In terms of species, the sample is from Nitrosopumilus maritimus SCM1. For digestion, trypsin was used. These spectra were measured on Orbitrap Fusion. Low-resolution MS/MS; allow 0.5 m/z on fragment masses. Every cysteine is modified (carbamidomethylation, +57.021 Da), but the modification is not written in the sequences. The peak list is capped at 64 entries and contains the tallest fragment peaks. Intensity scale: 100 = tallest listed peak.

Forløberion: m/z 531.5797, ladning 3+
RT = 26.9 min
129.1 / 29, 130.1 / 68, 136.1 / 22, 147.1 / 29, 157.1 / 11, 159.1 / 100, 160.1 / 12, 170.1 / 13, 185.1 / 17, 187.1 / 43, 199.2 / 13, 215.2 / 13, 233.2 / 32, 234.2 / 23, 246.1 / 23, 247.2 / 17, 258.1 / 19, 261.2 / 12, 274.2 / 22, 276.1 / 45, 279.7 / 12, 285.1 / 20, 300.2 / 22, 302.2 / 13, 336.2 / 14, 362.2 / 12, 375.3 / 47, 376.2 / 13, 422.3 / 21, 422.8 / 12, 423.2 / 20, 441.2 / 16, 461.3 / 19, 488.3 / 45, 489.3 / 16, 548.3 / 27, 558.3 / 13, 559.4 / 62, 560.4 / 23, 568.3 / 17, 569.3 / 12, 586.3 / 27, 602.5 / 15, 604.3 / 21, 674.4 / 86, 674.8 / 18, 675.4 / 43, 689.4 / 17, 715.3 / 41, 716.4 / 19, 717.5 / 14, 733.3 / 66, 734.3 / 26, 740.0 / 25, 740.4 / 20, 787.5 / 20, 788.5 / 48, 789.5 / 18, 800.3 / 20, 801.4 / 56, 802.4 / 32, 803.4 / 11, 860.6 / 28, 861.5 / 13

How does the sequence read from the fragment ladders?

The precursor sits at m/z 531.5797 with charge 3+, so the neutral mass is 1591.717 Da.

The y ladder begins at 19.018 (water plus a proton) and is read from the C-terminus:
y1 147.1: +128.1 = K/Q
y2 276.1: +129.0 = E
y3 375.3: +99.2 = V
y4 488.3: +113.0 = L/I
y5 559.4: +71.1 = A
y6 674.4: +115.0 = D
y7 860.6: +186.2 = W
Subtracting the last y ion from MH+: 732.1 = a gap, left open

b series from the N-terminal end, starting value H+ (1.007):
b(n) 441.2: +440.2 = a gap, left open
b(n) 604.3: +163.1 = Y
b(n) 733.3: +129.0 = E

These steps get as far as [gap 440.2]YEWDALVE(K/Q), leaving the gaps open. Leu and Ile weigh the same, so both are written L.

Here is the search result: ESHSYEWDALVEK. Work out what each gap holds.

440.2 Da is ESHS, whose residues add up to 440.166.
Whole peptide: calculated 1591.715 Da, measured 1591.717.

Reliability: 0.99
Fragment annotation: 147.1: y1, 276.1: y2, 375.3: y3, 488.3: y4, 559.4: y5, 674.4: y6, 860.6: y7, 441.2: b4, 604.3: b5, 733.3: b6, 129.1: y1-H2O, 130.1: y1-NH3, 258.1: y2-H2O, 336.2: b3-H2O, 136.1: Y immonium, 159.1: W immonium, 376.2: y3 M+1, 489.3: y4 M+1, 560.4: y5 M+1, 734.3: b6 M+1, 861.5: y7 M+1